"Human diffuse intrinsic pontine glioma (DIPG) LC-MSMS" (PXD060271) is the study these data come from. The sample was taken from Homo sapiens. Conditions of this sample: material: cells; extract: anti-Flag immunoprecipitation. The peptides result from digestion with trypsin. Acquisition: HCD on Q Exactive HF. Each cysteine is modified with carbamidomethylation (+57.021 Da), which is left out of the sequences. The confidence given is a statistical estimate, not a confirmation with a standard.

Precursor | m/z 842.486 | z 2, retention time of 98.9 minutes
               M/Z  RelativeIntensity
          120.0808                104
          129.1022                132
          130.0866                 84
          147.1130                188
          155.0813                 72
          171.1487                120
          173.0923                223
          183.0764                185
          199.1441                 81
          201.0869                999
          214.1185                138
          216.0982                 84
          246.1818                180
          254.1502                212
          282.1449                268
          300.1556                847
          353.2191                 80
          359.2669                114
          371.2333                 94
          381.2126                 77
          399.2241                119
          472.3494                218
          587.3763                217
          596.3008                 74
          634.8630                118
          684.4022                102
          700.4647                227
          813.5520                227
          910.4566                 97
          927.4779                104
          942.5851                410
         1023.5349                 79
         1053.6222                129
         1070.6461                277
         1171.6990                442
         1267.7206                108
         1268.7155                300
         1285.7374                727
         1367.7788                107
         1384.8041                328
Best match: EAVVNTQELLDLLVK
Estimated probability: 0.99
Runners-up: -
Mods: none; Elemental formula: C75H130N18O25; Explained intensity: 89%; Backbone bonds with an ion: 13 of 14; From protein: Pre-mRNA-processing-splicing factor 8 (PRPF8, Q6P2Q9); Organism: Homo sapiens; Neutral mass: 1682.957 Da; Order taken from the database: E1-A2
Peak annotations: y1+ = 147.1130; y2+ = 246.1818; y3+ = 359.2669; y4+ = 472.3494; y5+ = 587.3763; y6+ = 700.4647; y7+ = 813.5520; y8+ = 942.5851; y9+ = 1070.6461; y10+ = 1171.6990; y11+ = 1285.7374; y12+ = 1384.8041; b2+ = 201.0869; b3+ = 300.1556; b4+ = 399.2241; y1-H2O+ = 129.1022; y1-NH3+ = 130.0866; y9-NH3+ = 1053.6222; y11-H2O+ = 1267.7206; y11-NH3+ = 1268.7155; y11-NH3++ = 634.8630; y12-NH3+ = 1367.7788; b2-H2O+ = 183.0764; b3-H2O+ = 282.1449; b4-H2O+ = 381.2126; b6-H2O+ = 596.3008; a2+ = 173.0923; int VV-CO = 171.1487; int VV = 199.1441; int VN = 214.1185; int NT = 216.0982